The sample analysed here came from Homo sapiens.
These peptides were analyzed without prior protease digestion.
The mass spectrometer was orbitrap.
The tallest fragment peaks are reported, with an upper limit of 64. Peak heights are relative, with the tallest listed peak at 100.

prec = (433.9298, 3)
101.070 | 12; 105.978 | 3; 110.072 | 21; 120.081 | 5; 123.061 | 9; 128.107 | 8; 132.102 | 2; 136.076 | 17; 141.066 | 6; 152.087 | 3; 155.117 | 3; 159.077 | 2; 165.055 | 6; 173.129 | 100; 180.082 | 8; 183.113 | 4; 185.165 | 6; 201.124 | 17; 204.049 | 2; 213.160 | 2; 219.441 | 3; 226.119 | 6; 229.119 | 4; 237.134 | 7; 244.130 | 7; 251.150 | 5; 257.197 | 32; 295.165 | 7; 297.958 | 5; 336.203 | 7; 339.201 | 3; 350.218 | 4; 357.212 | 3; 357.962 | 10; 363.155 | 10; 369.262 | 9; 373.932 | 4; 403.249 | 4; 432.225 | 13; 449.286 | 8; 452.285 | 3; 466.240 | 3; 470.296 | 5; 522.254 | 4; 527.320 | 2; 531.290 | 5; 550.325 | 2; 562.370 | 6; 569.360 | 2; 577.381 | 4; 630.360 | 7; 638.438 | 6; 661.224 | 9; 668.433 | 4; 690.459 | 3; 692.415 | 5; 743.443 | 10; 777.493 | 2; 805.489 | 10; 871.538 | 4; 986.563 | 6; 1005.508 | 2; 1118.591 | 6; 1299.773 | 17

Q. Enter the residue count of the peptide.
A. Its length is 11 residues.

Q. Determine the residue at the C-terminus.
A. Tyrosine, written Y.

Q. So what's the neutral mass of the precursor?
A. (m/z − 1.00728) × 3 = 1298.768 Da.

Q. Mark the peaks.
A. 295.165 [y2+ +LY], 432.225 [y3+ +H], 531.290 [y4+ +V], 630.360 [y5+ +V], 743.443 [y6+ +L], 871.538 [y7+ +K], 986.563 [y8+ +D], 550.325 [y9++ +I], 201.124 [b2+ +TV], 183.113 [b2-H2O+], 173.129 [a2+], 1299.773 [precursor+], 185.165 [int. VI-CO], 213.160 [int. VI], 229.119 [int. ID], 237.134 [int. VH], 244.130 [int. DK], 251.150 [int. HL], 336.203 [int. VVH], 350.218 [int. VHL], 357.212 [int. IDK], 449.286 [int. LVVH], 470.296 [int. IDKL], 110.072 [H immonium], 136.076 [Y immonium]

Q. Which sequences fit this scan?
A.
1. TVIDKLVVHLY (99%)

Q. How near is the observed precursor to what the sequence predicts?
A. Using the theoretical m/z of 433.9272, one obtains an error of +6.0 ppm.